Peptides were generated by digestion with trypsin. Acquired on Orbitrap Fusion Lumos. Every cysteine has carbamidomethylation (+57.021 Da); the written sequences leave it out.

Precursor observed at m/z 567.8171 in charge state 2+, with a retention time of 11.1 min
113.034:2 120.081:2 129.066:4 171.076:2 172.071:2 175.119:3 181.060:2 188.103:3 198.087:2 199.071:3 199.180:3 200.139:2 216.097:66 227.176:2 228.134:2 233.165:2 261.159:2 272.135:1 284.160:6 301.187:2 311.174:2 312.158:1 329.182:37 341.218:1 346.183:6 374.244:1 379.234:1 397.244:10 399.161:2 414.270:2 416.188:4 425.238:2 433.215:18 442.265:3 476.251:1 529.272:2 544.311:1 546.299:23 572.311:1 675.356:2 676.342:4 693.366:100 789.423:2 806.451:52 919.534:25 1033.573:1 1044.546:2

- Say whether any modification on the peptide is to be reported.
  No, there is none to report.

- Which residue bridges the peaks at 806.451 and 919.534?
  The residue mass of leucine or isoleucine (L/I) is 113.084, which matches the gap of 113.083.

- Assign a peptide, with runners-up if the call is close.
  TNLIFLSGNR
Match confidence: 99%

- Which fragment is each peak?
  693.37 -> y6+ | 216.10 -> b2+ | 806.45 -> y7+ | 329.18 -> b3+ | 919.53 -> y8+ | 546.30 -> y5+ | 433.22 -> y4+ | 346.18 -> y3+ | 676.34 -> y6-NH3+ | 416.19 -> y4-NH3+ | 175.12 -> y1+ | 199.18 -> int(LI-CO) | 199.07 -> b2-NH3+ | 188.10 -> a2+ | 442.27 -> b4+ | 172.07 -> int(GN) | 261.16 -> int(IF) | 301.19 -> a3+ | 233.17 -> int(IF-CO) | 200.14 -> int(NL-CO) | 311.17 -> b3-H2O+ | 675.36 -> y6-H2O+ | 789.42 -> y7-NH3+ | 414.27 -> a4+ | 227.18 -> int(LI) | 198.09 -> b2-H2O+ | 120.08 -> Imm-F | 529.27 -> y5-NH3+ | 228.13 -> int(NL) | 425.24 -> b4-NH3+ | 341.22 -> int(NLI) | 272.14 -> y2-NH3+ | 374.24 -> int(LIF) | 312.16 -> b3-NH3+ | 1033.57 -> y9+ | 572.31 -> b5-NH3+

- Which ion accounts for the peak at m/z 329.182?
  Peak m/z 329.182 -> b3+: the first 3 residues (TNL), charge 1+.

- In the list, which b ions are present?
  b2, b3 and b4.